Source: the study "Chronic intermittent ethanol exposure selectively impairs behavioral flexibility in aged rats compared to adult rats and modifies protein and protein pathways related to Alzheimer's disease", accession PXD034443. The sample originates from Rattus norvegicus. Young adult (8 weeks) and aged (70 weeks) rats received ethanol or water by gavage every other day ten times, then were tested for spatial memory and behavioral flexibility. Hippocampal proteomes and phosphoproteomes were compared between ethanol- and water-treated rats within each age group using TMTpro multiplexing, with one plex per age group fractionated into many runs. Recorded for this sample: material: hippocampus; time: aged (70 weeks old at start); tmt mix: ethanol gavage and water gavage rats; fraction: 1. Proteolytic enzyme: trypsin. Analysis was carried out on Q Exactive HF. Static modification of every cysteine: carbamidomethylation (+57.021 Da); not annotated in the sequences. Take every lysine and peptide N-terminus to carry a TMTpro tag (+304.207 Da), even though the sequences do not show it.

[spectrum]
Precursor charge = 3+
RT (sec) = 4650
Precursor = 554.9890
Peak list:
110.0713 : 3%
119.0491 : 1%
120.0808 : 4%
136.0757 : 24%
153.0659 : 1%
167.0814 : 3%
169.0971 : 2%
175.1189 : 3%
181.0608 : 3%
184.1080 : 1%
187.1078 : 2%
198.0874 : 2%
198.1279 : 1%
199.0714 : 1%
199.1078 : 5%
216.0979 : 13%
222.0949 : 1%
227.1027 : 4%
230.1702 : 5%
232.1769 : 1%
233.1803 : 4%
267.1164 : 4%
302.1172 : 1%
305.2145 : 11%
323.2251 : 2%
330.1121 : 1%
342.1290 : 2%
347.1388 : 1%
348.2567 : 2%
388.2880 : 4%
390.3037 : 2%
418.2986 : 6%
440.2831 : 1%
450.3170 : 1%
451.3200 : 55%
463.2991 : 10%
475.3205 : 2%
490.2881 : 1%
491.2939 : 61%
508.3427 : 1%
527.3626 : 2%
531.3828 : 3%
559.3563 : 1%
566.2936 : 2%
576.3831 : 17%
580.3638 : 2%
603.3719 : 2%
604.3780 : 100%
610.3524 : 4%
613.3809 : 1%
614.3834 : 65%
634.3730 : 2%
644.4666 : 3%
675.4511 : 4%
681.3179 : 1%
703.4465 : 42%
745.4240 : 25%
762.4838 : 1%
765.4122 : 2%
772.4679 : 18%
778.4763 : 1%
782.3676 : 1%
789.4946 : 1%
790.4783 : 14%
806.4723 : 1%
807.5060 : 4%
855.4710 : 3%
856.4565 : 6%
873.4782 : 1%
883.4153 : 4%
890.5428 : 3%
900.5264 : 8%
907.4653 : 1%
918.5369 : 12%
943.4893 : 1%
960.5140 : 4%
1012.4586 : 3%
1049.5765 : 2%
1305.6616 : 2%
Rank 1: WIVSQMYK (almost certain, 99%)
Formula: C66[13C]14H125N13[15N]4O18S | Monoisotopic mass: 1661.9460 Da | Precursor error: -0.5 ppm | Explained intensity: 81% | Cleavages seen: 7 of 7 | From protein: GTPase activating protein and VPS9 domains 1 (Gapvd1, A0A8I5Y674) | Residues: 282-289 | Taxon: Rattus norvegicus | Precursor neutral mass: 1661.945 Da | Order not shown by the fragments: none
Peak annotations:
m/z 604.3780: b2
m/z 614.3834: y2
m/z 491.2939: b1
m/z 451.3200: y1
m/z 703.4465: b3
m/z 745.4240: y3
m/z 136.0757: imm(Y)
m/z 772.4679: b4-H2O
m/z 576.3831: a2
m/z 790.4783: b4
m/z 216.0979: int(SQ)
m/z 918.5369: b5
m/z 305.2145: tag ion
m/z 463.2991: a1
m/z 900.5264: b5-H2O
m/z 856.4565: y4-NH3
m/z 960.5140: y5
m/z 675.4511: a3
m/z 890.5428: a5
m/z 855.4710: y4-H2O
m/z 169.0971: int(VS-H2O)
m/z 1049.5765: b6
m/z 187.1078: int(VS)
m/z 198.0874: int(SQ-H2O)
m/z 873.4782: y4
m/z 943.4893: y5-NH3
m/z 762.4838: a4
m/z 347.1388: int(SQM)